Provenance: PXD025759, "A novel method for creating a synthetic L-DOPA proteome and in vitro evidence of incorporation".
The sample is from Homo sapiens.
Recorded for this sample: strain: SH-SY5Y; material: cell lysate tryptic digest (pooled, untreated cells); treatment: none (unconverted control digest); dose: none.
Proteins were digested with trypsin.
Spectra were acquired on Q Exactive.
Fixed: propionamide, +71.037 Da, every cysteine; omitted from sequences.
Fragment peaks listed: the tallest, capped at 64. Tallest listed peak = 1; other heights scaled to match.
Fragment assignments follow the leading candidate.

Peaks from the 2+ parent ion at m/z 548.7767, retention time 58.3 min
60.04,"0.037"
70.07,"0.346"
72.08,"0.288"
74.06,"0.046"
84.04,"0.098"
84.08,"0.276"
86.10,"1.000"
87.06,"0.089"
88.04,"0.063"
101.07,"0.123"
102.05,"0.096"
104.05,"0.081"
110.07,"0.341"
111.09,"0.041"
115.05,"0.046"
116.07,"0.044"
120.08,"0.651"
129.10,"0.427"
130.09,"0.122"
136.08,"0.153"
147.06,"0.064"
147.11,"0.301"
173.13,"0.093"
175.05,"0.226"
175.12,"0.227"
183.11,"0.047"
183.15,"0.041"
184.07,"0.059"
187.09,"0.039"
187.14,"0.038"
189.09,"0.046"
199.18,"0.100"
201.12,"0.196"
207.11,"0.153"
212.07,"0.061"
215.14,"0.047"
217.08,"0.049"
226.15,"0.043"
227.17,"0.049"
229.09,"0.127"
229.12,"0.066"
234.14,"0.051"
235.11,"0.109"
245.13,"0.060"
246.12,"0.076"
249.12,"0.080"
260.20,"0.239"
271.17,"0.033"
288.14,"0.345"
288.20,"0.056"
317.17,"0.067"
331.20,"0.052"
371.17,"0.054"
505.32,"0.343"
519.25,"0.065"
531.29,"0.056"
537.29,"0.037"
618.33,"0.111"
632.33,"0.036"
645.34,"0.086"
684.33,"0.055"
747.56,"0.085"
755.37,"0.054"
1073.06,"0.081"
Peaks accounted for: y1 (147.11) | y2 (260.20) | y5 (684.33) | y6 (755.37) | b2 (229.09) | y1-H2O (129.10) | y1-NH3 (130.09) | b2-NH3 (212.07) | a1 (87.06) | S immonium (60.04) | K-NH3 immonium (84.08) | L/I immonium (86.10) | Y immonium (136.08)
Best candidate: NNLASCYLK
Assignment confidence: 99%
Lower-ranked matches: none found
Chemical formula: C47H77N13O15S
Calculated mass: 1095.5383 Da
Mass error: +0.5 ppm
Matched intensity: 34%
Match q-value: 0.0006
Neutral mass: 1095.539 Da